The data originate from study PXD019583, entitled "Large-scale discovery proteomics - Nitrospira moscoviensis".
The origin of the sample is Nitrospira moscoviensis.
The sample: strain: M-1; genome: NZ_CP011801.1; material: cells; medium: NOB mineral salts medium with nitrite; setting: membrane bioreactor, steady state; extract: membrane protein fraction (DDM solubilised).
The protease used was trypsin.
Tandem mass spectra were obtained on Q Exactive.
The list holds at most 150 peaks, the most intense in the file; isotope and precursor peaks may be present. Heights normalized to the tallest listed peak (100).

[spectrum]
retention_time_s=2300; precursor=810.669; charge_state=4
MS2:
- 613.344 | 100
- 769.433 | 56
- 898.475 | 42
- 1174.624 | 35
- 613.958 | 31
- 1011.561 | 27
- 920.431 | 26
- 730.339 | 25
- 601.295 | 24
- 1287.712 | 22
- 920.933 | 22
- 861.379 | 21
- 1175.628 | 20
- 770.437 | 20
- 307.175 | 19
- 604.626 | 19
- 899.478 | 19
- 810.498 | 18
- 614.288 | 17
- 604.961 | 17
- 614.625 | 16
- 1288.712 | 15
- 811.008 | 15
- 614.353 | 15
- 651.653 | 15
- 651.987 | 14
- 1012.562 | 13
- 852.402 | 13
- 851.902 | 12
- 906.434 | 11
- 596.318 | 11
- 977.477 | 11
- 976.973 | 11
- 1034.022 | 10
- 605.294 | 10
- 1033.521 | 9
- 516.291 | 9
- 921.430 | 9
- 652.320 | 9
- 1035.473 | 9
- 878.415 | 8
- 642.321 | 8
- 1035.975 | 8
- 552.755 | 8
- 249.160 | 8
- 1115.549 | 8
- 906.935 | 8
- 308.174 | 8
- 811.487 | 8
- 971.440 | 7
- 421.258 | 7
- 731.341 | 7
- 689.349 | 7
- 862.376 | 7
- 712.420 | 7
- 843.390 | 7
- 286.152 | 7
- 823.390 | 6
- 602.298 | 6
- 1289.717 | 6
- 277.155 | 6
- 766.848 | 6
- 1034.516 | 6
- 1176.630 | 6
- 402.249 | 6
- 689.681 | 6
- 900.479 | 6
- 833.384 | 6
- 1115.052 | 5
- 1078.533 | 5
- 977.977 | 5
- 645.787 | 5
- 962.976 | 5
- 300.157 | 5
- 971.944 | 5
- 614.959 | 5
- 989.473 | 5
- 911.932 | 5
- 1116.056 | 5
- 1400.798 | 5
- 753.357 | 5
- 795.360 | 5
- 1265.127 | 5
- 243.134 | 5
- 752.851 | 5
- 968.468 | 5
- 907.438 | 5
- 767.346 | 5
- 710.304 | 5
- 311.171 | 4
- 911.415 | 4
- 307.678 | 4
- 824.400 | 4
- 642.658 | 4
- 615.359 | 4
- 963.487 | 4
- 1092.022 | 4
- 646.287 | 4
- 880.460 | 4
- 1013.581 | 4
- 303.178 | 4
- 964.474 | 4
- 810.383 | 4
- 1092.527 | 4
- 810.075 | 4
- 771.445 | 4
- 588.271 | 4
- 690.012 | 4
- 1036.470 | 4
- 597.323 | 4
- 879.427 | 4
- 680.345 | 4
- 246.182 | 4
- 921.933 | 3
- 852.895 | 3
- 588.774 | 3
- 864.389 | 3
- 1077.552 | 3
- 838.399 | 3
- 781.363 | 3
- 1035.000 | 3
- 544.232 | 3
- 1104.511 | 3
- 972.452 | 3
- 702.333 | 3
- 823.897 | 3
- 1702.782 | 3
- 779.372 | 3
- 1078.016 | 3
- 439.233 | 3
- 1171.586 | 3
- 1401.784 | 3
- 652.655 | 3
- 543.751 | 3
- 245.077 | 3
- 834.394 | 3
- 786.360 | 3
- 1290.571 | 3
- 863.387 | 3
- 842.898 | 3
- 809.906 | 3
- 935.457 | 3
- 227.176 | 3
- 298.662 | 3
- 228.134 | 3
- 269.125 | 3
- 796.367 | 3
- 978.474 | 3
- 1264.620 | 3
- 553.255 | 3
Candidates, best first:
1) ERSIDEMKDADELIGHILYLEGVPNVQR: firm, 99%
Theoretical neutral mass: 3238.6292 Da
Explained intensity: 77%
Cleavages seen: 23 of 27
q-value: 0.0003
Source protein: Bacterioferritin (bfrB, A0A0K2G8K8)
Protein positions: 46-73
Order not fixed by the main ion series: E1-R2, S3-D5, Q27-R28
Annotation: 303.178 is y2, 402.249 is y3, 516.291 is y4, 613.344 is y5, 307.175 is y5++, 712.420 is y6, 769.433 is y7, 898.475 is y8, 1011.561 is y9, 1174.624 is y10, 1287.712 is y11, 1400.798 is y12, 880.460 is y23+++, 286.152 is b2, 601.295 is b5, 730.339 is b6, 861.379 is b7, 989.473 is b8, 1104.511 is b9, 552.755 is b9++, 588.271 is b10++, 1290.571 is b11, 645.787 is b11++, 710.304 is b12++, 766.848 is b13++, 823.390 is b14++, 1702.782 is b15, 851.902 is b15++, 920.431 is b16++, 613.958 is b16+++, 976.973 is b17++, 651.653 is b17+++, 1033.521 is b18++, 689.349 is b18+++, 1115.052 is b19++, 1171.586 is b20++, 1264.620 is b22++, 596.318 is y5-NH3, 298.662 is y5-NH3++, 269.125 is b2-NH3, 543.751 is b9-H2O++, 842.898 is b15-H2O++, 843.390 is b15-NH3++, 911.415 is b16-H2O++, 911.932 is b16-NH3++, 968.468 is b17-NH3++, 833.384 is a7, 227.176 is int. LI, 228.134 is int. VQ, 243.134 is int. EL, 245.077 is int. DE, 249.160 is int. LY-CO, 277.155 is int. LY, 300.157 is int. LEG, 308.174 is int. IGH, 311.171 is int. VPN, 421.258 is int. LIGH, 439.233 is int. PNVQ, 307.678 is y5++ M+1, 553.255 is b9++ M+1, 588.774 is b10++ M+1, 597.323 is y5-NH3 M+1, 602.298 is b5 M+1, 614.288 is b16+++ M+1, 614.625 is b16+++ M+2, 614.959 is b16+++ M+3, 646.287 is b11++ M+1, 651.987 is b17+++ M+1, 652.320 is b17+++ M+2, 652.655 is b17+++ M+3, 689.681 is b18+++ M+1, 690.012 is b18+++ M+2, 731.341 is b6 M+1, 767.346 is b13++ M+1, 770.437 is y7 M+1, 771.445 is y7 M+2, 823.897 is b14++ M+1, 824.400 is b14++ M+2, 834.394 is a7 M+1, 852.402 is b15++ M+1, 862.376 is b7 M+1, 899.478 is y8 M+1, 900.479 is y8 M+2, 920.933 is b16++ M+1, 921.430 is b16++ M+2, 921.933 is b16++ M+3, 977.477 is b17++ M+1, 977.977 is b17++ M+2, 978.474 is b17++ M+3, 1012.562 is y9 M+1, 1034.022 is b18++ M+1, 1034.516 is b18++ M+2, 1115.549 is b19++ M+1, 1116.056 is b19++ M+2, 1175.628 is y10 M+1, 1176.630 is y10 M+2, 1265.127 is b22++ M+1, 1288.712 is y11 M+1, 1289.717 is y11 M+2